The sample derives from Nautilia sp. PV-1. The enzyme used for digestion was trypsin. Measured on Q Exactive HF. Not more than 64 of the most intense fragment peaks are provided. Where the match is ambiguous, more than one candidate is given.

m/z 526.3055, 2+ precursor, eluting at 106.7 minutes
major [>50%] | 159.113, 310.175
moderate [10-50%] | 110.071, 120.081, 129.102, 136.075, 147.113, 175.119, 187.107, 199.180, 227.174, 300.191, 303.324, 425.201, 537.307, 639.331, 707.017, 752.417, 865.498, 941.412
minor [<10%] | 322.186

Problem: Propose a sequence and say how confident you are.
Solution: SVLLITDYK
Chance of being right: 0.99
Next best: -

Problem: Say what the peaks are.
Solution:
a2: 159.113
y2: 310.175
b3: 300.191
y7: 865.498
b2: 187.107
y1-H2O: 129.102
int(LL-CO): 199.180
y5: 639.331
y6: 752.417
y1: 147.113
immonium Y: 136.075
int(LL): 227.174
y3: 425.201